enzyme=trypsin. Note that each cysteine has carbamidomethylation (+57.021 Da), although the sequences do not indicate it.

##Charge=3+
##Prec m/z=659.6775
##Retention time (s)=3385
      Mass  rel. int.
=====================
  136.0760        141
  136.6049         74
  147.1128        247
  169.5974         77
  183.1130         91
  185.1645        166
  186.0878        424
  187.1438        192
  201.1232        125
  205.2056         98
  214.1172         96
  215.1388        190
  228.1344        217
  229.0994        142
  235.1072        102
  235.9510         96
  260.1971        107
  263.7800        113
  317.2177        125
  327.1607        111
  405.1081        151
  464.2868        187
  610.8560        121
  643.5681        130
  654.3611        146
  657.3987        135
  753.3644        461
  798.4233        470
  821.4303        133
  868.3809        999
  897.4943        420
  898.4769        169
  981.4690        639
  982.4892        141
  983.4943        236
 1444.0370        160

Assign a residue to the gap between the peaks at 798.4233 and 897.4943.
A residue mass of 99.0684, that of valine (V), matches the observed gap of 99.0710.

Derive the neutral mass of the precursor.
Subtract 1.00728 from the m/z and multiply the result by 3: 1976.011 Da.

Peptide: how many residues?
Number of residues: 18.

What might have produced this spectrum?
DKPMVLGGVVLDCEFGLK
Confidence: 0.99

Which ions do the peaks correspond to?
y7 at 868.38; y8 at 981.47; b8 at 798.42; y6 at 753.36; b9 at 897.49; y1 at 147.11; LGG internal at 228.13; y4 at 464.29; DCE internal at 405.11; PM internal at 229.10; y3 at 317.22; y2 at 260.20; GGV internal at 214.12

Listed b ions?
b8 and b9.

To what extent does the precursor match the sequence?
theoretical_mz=659.6776; error=-0.2 ppm.

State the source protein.
Bifunctional enzyme IspD/IspF (ispDF, O25664, Helicobacter pylori), residues 261 to 278.